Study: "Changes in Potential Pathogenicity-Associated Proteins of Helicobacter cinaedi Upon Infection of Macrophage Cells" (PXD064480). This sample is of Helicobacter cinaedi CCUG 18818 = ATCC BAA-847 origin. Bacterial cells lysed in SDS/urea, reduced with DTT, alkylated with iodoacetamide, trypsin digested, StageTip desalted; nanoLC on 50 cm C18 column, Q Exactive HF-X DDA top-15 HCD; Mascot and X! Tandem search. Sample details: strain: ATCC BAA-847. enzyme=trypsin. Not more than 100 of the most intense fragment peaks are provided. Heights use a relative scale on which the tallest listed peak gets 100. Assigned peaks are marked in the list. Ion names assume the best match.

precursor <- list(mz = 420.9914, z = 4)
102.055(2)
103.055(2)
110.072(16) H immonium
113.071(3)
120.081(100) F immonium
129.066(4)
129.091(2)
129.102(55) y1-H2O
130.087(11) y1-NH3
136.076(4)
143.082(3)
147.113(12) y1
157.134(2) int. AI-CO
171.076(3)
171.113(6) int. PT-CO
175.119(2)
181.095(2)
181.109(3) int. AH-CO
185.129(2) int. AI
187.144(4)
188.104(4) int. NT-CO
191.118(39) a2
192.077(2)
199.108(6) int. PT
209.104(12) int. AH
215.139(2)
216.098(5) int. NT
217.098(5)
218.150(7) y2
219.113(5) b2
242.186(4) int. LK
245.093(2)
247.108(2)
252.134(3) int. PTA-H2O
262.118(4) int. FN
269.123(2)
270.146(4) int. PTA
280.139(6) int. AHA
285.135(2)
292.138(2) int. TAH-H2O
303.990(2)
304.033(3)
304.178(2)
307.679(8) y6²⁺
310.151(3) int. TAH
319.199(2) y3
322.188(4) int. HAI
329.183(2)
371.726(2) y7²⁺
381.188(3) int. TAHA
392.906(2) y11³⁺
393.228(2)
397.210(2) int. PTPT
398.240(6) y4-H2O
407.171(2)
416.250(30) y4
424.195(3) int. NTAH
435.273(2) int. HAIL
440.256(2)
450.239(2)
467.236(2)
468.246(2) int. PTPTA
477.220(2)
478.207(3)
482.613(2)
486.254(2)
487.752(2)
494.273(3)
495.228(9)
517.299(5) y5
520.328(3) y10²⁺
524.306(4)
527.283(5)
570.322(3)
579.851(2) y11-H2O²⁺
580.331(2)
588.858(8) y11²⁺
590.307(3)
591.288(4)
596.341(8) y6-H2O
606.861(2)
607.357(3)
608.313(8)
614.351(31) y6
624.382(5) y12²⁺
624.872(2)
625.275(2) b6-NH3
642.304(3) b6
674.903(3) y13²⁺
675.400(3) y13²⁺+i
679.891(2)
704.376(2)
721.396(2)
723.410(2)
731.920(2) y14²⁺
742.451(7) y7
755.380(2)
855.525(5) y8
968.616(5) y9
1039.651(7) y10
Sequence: AFNTAHAILKPTPTAK
Confidence: almost certain, 99%
Not ruled out: none found
Modified residues: none | Calculated monoisotopic mass: 1679.9359 Da | Share of listed intensity explained: 78% | Bond coverage: 14 of 15 | Protein match: Endonuclease MutS2 (mutS2, A0AAI8MNX1) | Protein's organism: Helicobacter cinaedi | Observed mass: 1679.936 Da | Order not fixed by the main ion series: A1-F2